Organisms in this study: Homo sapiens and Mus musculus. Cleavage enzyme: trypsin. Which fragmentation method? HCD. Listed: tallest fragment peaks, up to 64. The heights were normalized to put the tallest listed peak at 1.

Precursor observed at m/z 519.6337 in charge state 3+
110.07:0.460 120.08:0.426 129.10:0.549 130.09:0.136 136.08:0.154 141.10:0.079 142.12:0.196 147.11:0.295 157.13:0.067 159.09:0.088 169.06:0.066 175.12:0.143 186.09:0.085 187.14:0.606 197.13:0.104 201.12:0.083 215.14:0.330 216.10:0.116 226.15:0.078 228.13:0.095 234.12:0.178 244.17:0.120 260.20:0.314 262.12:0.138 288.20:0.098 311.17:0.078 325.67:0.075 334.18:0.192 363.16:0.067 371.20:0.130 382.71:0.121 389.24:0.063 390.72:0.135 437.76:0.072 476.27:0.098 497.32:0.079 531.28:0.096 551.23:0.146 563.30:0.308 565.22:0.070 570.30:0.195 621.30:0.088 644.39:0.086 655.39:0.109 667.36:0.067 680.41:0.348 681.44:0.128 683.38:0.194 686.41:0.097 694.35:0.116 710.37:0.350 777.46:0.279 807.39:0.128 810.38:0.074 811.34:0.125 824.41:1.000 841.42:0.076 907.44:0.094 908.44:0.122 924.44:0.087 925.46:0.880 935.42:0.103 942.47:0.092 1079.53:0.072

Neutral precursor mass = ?
1555.879 Da = 3 × (m/z − 1.00728).

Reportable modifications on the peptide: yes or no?
No.

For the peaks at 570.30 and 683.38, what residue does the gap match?
Here the gap is 113.08, a match for leucine or isoleucine (L/I) with its residue mass of 113.08.

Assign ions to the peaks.
y1 147.11, y3 371.20, y6 680.41, y7 777.46, y8 2+ 437.76, y12 2+ 686.41, b2 186.09, b5 570.30, b6 683.38, b7 2+ 390.72, y1-H2O 129.10, y1-NH3 130.09, b2-NH3 169.06, a6 655.39, H immonium 110.07

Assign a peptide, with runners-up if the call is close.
{"GQDIRIPPPLVHSK": "99%"}
Looks chimeric with: ITNFSTDIK (2+, m/z 519.78): b2 215.14, y2 260.20, y4 476.27, y5 563.30, y6 710.37, y7 824.41, y8 925.46